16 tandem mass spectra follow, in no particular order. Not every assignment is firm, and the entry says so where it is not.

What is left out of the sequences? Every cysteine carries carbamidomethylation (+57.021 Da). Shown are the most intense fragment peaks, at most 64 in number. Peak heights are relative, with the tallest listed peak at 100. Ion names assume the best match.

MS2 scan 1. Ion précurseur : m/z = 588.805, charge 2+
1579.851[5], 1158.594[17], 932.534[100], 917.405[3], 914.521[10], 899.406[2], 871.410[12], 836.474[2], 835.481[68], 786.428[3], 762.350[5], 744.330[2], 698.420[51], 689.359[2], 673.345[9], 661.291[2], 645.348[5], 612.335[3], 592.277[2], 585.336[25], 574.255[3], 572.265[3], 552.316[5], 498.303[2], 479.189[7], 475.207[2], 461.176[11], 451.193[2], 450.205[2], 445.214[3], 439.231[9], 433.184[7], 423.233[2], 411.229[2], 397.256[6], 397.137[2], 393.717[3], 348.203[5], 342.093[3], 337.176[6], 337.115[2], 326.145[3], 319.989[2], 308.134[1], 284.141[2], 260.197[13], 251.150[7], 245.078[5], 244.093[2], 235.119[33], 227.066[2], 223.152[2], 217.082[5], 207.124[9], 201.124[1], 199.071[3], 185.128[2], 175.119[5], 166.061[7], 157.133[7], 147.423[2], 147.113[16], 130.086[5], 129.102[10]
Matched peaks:
y1-H2O: 129.102
y1-NH3: 130.086
y1: 147.113
internal-LS: 201.124
internal-PH-CO: 207.124
a2: 217.082
b2-H2O: 227.066
internal-PH: 235.119
b2: 245.078
internal-HL: 251.150
y2: 260.197
internal-STH-H2O: 308.134
internal-STH: 326.145
internal-PHL: 348.203
y3: 397.256
internal-HLST: 439.231
b8-H2O++: 450.205
a4: 451.193
b4-H2O: 461.176
b4: 479.189
y4: 498.303
y5: 585.336
b5: 592.277
b6-H2O: 661.291
internal-PHLSTH: 673.345
y6: 698.420
b7-H2O: 762.350
y7: 835.481
b8-H2O: 899.406
y8-H2O: 914.521
b8: 917.405
y8: 932.534
ID: EDPHLSTHLK (0.99)
Calculated monoisotopic mass: 1175.5935 Da
Species: Trichoplusia ni
Observed mass: 1175.595 Da

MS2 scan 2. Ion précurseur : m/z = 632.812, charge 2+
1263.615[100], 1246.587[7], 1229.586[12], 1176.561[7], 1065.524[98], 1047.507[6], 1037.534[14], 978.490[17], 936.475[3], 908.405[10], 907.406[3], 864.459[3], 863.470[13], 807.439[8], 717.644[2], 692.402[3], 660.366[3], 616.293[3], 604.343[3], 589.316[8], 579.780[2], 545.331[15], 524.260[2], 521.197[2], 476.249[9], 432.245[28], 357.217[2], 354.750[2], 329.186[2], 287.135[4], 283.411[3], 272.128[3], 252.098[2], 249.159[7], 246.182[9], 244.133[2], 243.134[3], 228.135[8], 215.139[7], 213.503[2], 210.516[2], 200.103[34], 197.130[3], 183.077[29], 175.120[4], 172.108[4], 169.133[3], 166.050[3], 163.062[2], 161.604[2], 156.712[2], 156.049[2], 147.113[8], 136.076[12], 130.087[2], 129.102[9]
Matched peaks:
y1-H2O: 129.102
y1-NH3: 130.087
y1: 147.113
a2: 172.108
b2-NH3: 183.077
b2: 200.103
y2: 246.182
b3: 287.135
y3-H2O: 357.217
y4: 432.245
y10-H2O++: 524.260
y5: 545.331
y6: 692.402
y8: 863.470
y9: 978.490
y10-H2O: 1047.507
y10: 1065.524
y11-NH3: 1176.561
ID: AQSN(+0.98)GNFIGEVK (0.90); alternatively AQSNGN(+0.98)FIGEVK (0.05)
Calculated monoisotopic mass: 1263.6095 Da
Species: Trichoplusia ni
Observed mass: 1263.609 Da

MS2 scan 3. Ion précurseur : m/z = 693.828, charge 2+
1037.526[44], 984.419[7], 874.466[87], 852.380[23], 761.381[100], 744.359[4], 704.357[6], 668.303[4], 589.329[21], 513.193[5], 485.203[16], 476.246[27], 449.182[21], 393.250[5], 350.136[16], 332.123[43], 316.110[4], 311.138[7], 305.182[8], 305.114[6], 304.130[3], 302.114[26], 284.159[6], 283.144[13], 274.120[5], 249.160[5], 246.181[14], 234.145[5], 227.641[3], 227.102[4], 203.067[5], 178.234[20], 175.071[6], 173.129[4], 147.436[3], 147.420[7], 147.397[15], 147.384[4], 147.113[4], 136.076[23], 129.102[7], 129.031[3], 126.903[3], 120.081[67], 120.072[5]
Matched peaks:
imm(F): 120.081
y1-H2O: 129.102
imm(Y): 136.076
y1: 147.113
a2: 175.071
b2: 203.067
y2: 234.145
internal-FY-CO: 283.144
y3: 305.182
internal-FY: 311.138
b3-H2O: 332.123
b3: 350.136
y5: 476.246
a4: 485.203
b4: 513.193
y6: 589.329
y7: 704.357
y8-NH3: 744.359
y8: 761.381
y9: 874.466
y10: 1037.526
ID: N(+0.98)SFYLGDIGNASK (0.98)
Calculated monoisotopic mass: 1385.6463 Da
Observed mass: 1385.641 Da

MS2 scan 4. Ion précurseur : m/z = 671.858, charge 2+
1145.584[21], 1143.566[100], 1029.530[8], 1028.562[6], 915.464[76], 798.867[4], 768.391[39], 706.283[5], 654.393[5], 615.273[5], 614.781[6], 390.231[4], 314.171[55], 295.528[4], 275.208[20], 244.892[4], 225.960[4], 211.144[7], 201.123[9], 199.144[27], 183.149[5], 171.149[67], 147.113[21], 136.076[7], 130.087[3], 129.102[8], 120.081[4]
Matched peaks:
imm(F): 120.081
y1-H2O: 129.102
y1-NH3: 130.087
imm(Y): 136.076
y1: 147.113
a2: 171.149
b2: 199.144
y2: 275.208
b3: 314.171
y3: 390.231
y6: 768.391
y7: 915.464
y8: 1028.562
y9: 1143.566
ID: VVDIFTNYDKK isolated at M+1 (0.99)
Calculated monoisotopic mass: 1340.6976 Da
Species: Trichoplusia ni
Observed mass: 1341.701 Da (M+1 peak)

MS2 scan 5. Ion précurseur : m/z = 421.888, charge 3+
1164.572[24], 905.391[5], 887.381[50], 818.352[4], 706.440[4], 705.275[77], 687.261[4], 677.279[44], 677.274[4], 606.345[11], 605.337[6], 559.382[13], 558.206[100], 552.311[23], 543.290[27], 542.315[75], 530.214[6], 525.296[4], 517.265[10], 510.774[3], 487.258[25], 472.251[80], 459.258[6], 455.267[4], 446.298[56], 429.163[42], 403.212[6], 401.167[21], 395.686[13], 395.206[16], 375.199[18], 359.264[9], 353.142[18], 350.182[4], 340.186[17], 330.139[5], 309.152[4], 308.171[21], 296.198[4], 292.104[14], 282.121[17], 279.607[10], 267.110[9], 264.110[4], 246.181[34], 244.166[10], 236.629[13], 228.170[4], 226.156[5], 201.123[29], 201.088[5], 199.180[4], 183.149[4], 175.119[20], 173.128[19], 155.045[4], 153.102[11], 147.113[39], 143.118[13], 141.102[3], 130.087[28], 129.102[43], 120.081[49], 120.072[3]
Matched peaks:
imm(F): 120.081
y1-H2O: 129.102
y1-NH3: 130.087
y1: 147.113
b2: 155.045
internal-IS-CO: 173.128
internal-IS: 201.123
y2-H2O: 228.170
y2: 246.181
a3: 264.110
internal-HE: 267.110
b5++: 279.607
b3: 292.104
b6++: 353.142
y3: 359.264
b7-NH3++: 401.167
b4: 429.163
y4: 446.298
a5: 530.214
b5: 558.206
y5: 559.382
a6: 677.279
b6-H2O: 687.261
b6: 705.275
b7: 818.352
b8-H2O: 887.381
b8: 905.391
ID: GN(-17.03)HHEFISLVK (0.70)
Observed mass: 1262.642 Da

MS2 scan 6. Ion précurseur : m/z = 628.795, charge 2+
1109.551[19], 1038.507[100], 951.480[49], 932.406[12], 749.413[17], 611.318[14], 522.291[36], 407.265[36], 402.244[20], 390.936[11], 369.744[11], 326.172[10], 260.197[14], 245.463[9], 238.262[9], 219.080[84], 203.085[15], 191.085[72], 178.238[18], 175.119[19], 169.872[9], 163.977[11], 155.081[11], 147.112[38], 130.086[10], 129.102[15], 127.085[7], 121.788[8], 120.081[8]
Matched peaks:
imm(F): 120.081
y1-H2O: 129.102
y1-NH3: 130.086
y1: 147.112
b2-CH4SO: 155.081
a2: 191.085
b2: 219.080
y2: 260.197
y3: 407.265
y4: 522.291
y6: 749.413
y8: 951.480
y9: 1038.507
y10: 1109.551
ID: M(+15.99)ASSDVQN(+0.98)FIK (0.99)
Calculated monoisotopic mass: 1255.5755 Da
Species: Trichoplusia ni
Observed mass: 1255.575 Da

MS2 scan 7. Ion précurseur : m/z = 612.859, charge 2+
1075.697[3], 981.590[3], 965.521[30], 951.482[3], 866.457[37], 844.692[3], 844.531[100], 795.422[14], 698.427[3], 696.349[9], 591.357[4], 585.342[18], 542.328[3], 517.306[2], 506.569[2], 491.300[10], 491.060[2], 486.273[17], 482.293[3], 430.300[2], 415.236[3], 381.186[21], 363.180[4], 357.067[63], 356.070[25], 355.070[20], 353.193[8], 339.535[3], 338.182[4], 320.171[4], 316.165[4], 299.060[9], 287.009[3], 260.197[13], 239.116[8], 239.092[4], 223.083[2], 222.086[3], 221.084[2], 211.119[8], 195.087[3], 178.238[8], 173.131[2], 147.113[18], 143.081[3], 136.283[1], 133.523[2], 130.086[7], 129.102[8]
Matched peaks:
y1-H2O: 129.102
y1-NH3: 130.086
b1: 143.081
y1: 147.113
internal-TH-CO: 211.119
internal-TH: 239.116
y2: 260.197
internal-PFA: 316.165
a3: 353.193
b3-H2O: 363.180
b3: 381.186
internal-PFAV: 415.236
y4: 430.300
internal-PFAVA: 486.273
y9++: 491.300
internal-PFAVAV: 585.342
b6: 696.349
b7: 795.422
y8: 844.531
b8: 866.457
b9: 965.521
y9: 981.590
ID: (+43.01)-VTHPFAVAVIK (0.50); alternatively (+43.01)-VTHPFAVAVLK (0.35)
Observed mass: 1223.703 Da

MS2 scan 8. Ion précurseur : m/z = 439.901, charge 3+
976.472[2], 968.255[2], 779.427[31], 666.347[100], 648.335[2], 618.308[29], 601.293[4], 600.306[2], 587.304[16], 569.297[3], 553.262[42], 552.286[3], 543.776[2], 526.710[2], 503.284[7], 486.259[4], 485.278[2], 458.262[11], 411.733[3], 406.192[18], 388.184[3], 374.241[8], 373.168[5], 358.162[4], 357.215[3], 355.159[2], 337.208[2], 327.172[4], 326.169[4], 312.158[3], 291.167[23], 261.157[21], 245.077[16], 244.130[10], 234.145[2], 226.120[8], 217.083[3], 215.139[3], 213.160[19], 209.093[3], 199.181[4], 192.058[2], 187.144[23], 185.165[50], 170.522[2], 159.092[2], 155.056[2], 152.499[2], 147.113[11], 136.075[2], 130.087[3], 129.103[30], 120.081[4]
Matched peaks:
y1-H2O: 129.103
y1-NH3: 130.087
y1: 147.113
a2: 187.144
b2: 215.139
y2-NH3: 244.130
y2: 261.157
y3-NH3: 357.215
internal-DEI: 358.162
y3: 374.241
b4: 458.262
y4-H2O: 485.278
y4-NH3: 486.259
y4: 503.284
y9-NH3++: 543.776
y9++: 552.286
b5-H2O: 569.297
b5: 587.304
y5-H2O: 600.306
y5: 618.308
ID: TLKDEIDELNK (0.99)
Calculated monoisotopic mass: 1316.6824 Da
Species: Trichoplusia ni
Observed mass: 1316.681 Da

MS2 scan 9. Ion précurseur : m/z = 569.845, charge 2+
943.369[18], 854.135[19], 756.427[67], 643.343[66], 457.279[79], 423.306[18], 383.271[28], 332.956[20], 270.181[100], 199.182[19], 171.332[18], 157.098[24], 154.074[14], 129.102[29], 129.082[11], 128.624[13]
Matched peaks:
a1: 129.102
b1: 157.098
b2: 270.181
b3: 383.271
y5: 457.279
y7: 643.343
y8: 756.427
ID: (+43.01)-ILLLGEPGVGK (0.90)
Calculated monoisotopic mass: 1137.6758 Da
Observed mass: 1137.675 Da

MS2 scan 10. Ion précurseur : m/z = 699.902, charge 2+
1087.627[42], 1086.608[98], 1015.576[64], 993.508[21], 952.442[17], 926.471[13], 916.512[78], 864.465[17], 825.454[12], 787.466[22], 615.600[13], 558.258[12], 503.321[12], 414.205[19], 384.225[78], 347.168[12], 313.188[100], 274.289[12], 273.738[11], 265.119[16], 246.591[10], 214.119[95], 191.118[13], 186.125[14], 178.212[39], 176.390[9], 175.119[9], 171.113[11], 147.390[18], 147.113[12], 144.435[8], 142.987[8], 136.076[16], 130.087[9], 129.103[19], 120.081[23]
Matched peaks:
y1-H2O: 129.103
y1-NH3: 130.087
y1: 147.113
internal-VA: 171.113
a2: 186.125
b2: 214.119
b3: 313.188
b4: 384.225
y4: 503.321
y7: 787.466
b8: 825.454
y8: 916.512
y9: 1015.576
y10: 1086.608
ID: (+43.01)-GIVAVENVAEVKK (0.85)
Calculated monoisotopic mass: 1397.7878 Da
Observed mass: 1397.789 Da

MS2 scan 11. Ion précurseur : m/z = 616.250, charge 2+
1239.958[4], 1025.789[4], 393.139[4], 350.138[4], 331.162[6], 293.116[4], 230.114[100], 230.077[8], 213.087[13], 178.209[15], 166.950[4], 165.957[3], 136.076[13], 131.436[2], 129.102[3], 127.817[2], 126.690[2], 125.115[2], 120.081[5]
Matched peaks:
imm(F): 120.081
imm(Y): 136.076
y2-NH3: 213.087
b2: 230.077
y2: 230.114
y3: 331.162
b3: 393.139
ID: NDYEMTFTPN (0.80)
Observed mass: 1230.485 Da

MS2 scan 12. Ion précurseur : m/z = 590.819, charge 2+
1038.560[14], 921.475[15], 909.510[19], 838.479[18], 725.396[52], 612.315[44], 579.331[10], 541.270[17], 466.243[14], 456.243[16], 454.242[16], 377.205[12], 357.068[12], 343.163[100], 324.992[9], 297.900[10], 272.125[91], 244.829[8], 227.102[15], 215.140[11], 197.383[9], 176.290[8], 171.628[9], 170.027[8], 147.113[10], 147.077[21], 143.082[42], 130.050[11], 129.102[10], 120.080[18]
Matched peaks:
y1-NH3: 130.050
b1: 143.082
y1: 147.077
b2: 272.125
b3: 343.163
y4: 454.242
b4: 456.243
y5: 541.270
y6: 612.315
y7: 725.396
y8: 838.479
y9: 909.510
b9: 921.475
y10: 1038.560
ID: (+43.01)-VEALIASHGLQ (0.85)
Calculated monoisotopic mass: 1179.6248 Da
Species: Trichoplusia ni
Observed mass: 1179.623 Da

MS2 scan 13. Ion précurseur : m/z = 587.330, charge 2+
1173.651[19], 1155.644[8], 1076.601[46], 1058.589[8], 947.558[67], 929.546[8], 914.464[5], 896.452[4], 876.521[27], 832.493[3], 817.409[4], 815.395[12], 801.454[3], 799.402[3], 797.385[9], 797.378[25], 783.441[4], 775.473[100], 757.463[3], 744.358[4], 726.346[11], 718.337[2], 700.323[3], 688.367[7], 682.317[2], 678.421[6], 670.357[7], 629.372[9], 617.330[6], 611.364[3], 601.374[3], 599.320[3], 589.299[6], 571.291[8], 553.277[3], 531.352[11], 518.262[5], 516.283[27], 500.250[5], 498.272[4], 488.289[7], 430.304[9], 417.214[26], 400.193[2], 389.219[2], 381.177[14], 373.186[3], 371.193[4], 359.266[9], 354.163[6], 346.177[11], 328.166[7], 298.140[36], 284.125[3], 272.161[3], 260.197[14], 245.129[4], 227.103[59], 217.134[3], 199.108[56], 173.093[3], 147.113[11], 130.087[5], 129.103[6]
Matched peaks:
y1-H2O: 129.103
y1-NH3: 130.087
y1: 147.113
internal-AT: 173.093
a2: 199.108
internal-PF-CO: 217.134
b2: 227.103
internal-PF: 245.129
y2: 260.197
internal-TAV: 272.161
b3: 298.140
internal-TPF-H2O: 328.166
internal-TPF: 346.177
y3: 359.266
b4-H2O: 381.177
internal-ATPF: 417.214
y4: 430.304
internal-PFTAV: 516.283
y5: 531.352
internal-PFTAVL: 629.372
y6: 678.421
b7-H2O: 726.346
b7: 744.358
y7-H2O: 757.463
y7: 775.473
b8-H2O: 797.385
b8: 815.395
y8: 876.521
b9-H2O: 896.452
b9: 914.464
y9-H2O: 929.546
y9: 947.558
y10-H2O: 1058.589
y10: 1076.601
precursor: 1173.651
ID: PEATPFTAVLK (0.99)
Calculated monoisotopic mass: 1172.6441 Da
Observed mass: 1172.645 Da

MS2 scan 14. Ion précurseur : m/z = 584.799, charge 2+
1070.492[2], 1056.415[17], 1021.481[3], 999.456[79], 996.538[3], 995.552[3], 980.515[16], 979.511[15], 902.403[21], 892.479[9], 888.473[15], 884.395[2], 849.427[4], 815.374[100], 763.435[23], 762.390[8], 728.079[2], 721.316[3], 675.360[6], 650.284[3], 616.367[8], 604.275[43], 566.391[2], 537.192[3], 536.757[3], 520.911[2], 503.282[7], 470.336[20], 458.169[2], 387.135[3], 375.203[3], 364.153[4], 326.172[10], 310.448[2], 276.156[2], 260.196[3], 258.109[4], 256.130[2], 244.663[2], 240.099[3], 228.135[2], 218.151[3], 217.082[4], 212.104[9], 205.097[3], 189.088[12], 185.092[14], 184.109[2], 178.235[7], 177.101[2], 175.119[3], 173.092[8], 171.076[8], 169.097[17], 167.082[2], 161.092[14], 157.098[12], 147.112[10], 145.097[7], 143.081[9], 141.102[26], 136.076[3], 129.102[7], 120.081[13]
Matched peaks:
imm(F): 120.081
y1-H2O: 129.102
y1: 147.112
a2: 161.092
b2-H2O: 171.076
b2: 189.088
b3-H2O: 258.109
y2: 276.156
y4: 503.282
y5: 616.367
y6: 763.435
y7: 892.479
y8: 979.511
y8 M+1: 980.515
b9: 1021.481
ID: STSEFLNIEK isolated at M+1 (0.99)
Calculated monoisotopic mass: 1166.5819 Da
Species: Trichoplusia ni
Observed mass: 1167.583 Da (M+1 peak)

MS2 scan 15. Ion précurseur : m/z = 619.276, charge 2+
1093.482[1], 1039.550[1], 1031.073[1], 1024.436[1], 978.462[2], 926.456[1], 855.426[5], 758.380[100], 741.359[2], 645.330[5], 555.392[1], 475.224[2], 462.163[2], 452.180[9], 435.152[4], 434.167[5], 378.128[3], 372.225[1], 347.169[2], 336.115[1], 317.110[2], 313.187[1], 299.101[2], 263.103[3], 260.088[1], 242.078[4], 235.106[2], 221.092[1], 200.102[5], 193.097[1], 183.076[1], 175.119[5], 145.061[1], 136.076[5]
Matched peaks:
imm(Y): 136.076
b2: 145.061
y1: 175.119
internal-GY-CO: 193.097
internal-GY: 221.092
b3-H2O: 242.078
b3: 260.088
b4-H2O: 299.101
b4: 317.110
y3: 347.169
b5-H2O: 462.163
y4: 475.224
y6: 645.330
y7-NH3: 741.359
y7: 758.380
y9: 978.462
y10: 1093.482
ID: GSDGYP(+15.99)GLQGDR (0.90)
Calculated monoisotopic mass: 1236.5371 Da
Species: Trichoplusia ni
Observed mass: 1236.537 Da

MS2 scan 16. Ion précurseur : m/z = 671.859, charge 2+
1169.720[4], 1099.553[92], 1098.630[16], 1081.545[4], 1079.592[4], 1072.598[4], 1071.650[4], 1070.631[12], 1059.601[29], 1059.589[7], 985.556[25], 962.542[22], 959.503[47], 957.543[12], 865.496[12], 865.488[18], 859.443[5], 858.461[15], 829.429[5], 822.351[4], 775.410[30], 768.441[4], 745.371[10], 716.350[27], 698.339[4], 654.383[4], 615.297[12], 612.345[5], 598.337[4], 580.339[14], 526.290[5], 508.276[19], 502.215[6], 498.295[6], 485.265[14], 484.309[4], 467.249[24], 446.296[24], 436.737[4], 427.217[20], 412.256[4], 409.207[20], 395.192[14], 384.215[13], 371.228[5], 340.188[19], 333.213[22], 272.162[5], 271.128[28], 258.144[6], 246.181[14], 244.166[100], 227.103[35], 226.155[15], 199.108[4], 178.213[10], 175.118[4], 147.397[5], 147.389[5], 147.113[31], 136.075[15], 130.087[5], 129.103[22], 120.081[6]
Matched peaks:
y1-H2O: 129.103
y1-NH3: 130.087
y1: 147.113
y2-H2O: 226.155
y2: 244.166
internal-EK: 258.144
b2: 271.128
b3: 384.215
b4-H2O: 467.249
b4: 485.265
internal-EEKD: 502.215
b5-H2O: 580.339
b5: 598.337
y6: 745.371
y7: 858.461
y8: 959.503
y9: 1072.598
b9-H2O: 1081.545
b9: 1099.553
ID: (+27.99)-ELLTLEEKDPK (0.85)
Calculated monoisotopic mass: 1341.7028 Da
Observed mass: 1341.703 Da

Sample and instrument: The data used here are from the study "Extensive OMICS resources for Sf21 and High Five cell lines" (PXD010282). The study's record names Spodoptera frugiperda and Trichoplusia ni. The sample was digested using trypsin. Charge deconvolution was applied to those fragments whose charge was readable.